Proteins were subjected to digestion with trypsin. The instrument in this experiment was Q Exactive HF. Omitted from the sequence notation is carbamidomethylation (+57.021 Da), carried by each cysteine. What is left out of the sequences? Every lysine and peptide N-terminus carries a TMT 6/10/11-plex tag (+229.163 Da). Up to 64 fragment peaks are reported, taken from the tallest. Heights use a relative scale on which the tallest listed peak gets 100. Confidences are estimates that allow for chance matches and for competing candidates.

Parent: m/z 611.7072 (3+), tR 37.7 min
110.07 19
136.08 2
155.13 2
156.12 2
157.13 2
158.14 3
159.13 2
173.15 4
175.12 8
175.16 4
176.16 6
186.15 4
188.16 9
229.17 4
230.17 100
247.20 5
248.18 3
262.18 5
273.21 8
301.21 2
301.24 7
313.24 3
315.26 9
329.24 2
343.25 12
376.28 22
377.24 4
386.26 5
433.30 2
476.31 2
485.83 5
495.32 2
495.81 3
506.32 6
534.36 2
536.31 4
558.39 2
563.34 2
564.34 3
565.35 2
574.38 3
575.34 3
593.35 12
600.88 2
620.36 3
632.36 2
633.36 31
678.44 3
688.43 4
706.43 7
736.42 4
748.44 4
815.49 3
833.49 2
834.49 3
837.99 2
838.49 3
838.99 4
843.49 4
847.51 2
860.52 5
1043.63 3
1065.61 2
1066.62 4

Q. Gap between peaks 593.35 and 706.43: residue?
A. Here the gap is 113.08, a match for leucine or isoleucine (L/I) with its residue mass of 113.08.

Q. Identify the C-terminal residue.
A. Lysine (K)

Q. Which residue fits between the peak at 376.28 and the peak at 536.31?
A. Here the gap is 160.03, a match for cysteine (C) with carbamidomethylation with its residue mass of 160.03.

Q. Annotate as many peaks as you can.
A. 376.28 -> y1, 536.31 -> y2, 633.36 -> y3, 495.81 -> y4 2+, 564.34 -> y5 2+, 343.25 -> b1, 506.32 -> b2, 593.35 -> b3, 706.43 -> b4, 843.49 -> b5, 600.88 -> b6 2+, 575.34 -> b3-H2O, 688.43 -> b4-H2O, 315.26 -> a1, 565.35 -> a3, 678.44 -> a4, 110.07 -> immonium H, 136.08 -> immonium Y, 230.17 -> tag ion

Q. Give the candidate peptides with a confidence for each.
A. LYSIHKPCK (prob. 0.99)
Further peaks fit a co-eluting peptide: FVSSPTK (2+, m/z 612.38): 476.31 -> b2, 563.34 -> b3, 574.38 -> y3, 748.44 -> y5, 847.51 -> y6